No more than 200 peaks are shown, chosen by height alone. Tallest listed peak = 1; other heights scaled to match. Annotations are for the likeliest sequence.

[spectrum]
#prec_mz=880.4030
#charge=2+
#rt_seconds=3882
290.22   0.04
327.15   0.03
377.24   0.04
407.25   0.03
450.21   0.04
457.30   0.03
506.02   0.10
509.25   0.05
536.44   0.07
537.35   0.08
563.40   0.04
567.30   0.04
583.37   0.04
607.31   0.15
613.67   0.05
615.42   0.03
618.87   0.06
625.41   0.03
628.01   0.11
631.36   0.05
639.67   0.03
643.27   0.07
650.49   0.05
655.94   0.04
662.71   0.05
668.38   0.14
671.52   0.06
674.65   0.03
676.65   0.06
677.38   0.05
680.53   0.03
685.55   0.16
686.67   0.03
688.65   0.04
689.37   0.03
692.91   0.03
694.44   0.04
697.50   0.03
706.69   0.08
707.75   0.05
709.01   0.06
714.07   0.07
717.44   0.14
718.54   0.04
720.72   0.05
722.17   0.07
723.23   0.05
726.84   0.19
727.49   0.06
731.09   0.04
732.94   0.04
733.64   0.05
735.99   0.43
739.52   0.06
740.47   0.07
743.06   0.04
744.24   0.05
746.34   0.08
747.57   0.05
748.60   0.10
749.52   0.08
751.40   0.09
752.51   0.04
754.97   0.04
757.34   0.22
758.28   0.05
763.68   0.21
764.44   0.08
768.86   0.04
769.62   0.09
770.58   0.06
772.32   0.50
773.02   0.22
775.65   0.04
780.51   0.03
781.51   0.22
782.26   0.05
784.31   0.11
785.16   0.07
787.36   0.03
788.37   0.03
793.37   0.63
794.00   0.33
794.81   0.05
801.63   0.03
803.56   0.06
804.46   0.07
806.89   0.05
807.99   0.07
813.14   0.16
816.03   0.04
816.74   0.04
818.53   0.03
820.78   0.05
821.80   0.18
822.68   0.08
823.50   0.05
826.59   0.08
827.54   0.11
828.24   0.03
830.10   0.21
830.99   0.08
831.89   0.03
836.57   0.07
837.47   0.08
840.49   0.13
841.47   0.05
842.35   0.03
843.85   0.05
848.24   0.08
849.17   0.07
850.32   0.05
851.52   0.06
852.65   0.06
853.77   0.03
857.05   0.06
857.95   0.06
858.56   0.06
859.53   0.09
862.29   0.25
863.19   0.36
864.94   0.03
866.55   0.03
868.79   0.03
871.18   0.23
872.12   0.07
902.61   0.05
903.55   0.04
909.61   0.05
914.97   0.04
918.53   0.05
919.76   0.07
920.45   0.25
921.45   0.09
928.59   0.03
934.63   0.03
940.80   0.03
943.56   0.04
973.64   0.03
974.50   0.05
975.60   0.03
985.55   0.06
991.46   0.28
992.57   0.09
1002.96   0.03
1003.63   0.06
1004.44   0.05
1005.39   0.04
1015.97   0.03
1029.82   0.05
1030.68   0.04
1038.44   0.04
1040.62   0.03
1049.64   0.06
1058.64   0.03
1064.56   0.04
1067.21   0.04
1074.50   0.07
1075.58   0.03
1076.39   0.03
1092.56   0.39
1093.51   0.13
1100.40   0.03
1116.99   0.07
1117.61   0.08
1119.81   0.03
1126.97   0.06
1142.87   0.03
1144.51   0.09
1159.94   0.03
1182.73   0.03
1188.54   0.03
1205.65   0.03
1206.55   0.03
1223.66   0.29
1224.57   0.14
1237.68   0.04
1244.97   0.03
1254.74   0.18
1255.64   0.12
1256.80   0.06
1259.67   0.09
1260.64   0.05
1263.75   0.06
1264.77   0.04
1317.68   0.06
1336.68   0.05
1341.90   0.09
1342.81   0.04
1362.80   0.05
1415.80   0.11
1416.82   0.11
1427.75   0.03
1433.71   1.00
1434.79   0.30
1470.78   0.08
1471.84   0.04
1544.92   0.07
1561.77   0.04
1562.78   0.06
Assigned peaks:
290.22,y3+ +N[Deamidated]GV
643.27,y6+ +HSE
757.34,y7+ +N
920.45,y8+ +Y
991.46,y9+ +A
1092.56,y10+ +T
1223.66,y11+ +M
1336.68,y12+ +I
1433.71,y13+ +P
717.44,y13++
1561.77,y14+ +Q
781.51,y14++
830.10,y15++ +P
327.15,b3+ +TPQ
537.35,b5+ +PI
668.38,b6+ +M
840.49,b8+ +TA
1003.63,b9+ +Y
1117.61,b10+ +N
1254.74,b11+ +H
628.01,b11++
1470.78,b13+ +SE
735.99,b13++
793.37,b14++ +N[Deamidated]
974.50,y9-NH3+
1074.50,y10-H2O+
407.25,b4-NH3+
650.49,b6-H2O+
751.40,b7-H2O+
985.55,b9-H2O+
1237.68,b11-NH3+
758.28,y7+ isotope
841.47,b8+ isotope
921.45,y8+ isotope
992.57,y9+ isotope
1004.44,b9+ isotope
1093.51,y10+ isotope
1224.57,y11+ isotope
1255.64,b11+ isotope
1434.79,y13+ isotope
1471.84,b13+ isotope
Match: TPQPIMTAYNHSEN[Deamidated]GV
Match probability: 0.98
Formula: C75H114N20O27S | Calculated mass: 1758.7883 Da | Mass error: +1.8 ppm | Intensity explained: 39% | Bonds covered: 13 of 15 | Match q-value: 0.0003 | Protein match: Uncharacterized protein (NWMN_0354, A0A0H3KAT0) | Position in protein: 278-293 | Order not fixed by the main ion series: S12-E13, G15-V16

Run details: Taxon: Staphylococcus aureus subsp. aureus str. Newman. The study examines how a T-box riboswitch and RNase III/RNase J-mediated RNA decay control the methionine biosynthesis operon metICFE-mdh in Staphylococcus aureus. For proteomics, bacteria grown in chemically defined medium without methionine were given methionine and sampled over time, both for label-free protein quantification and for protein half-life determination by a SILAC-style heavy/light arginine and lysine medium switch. The sample: strain: Newman; material: cells; medium: chemically defined medium without methionine; treatment: methionine addition after methionine deprivation; dose: 10 mM methionine; time: 240 min after methionine addition; method: Orbitrap Elite, label-free. The peptides come from proteins digested with trypsin. Fragmentation type: CID. MS2 resolution: low (0.5 m/z tolerance).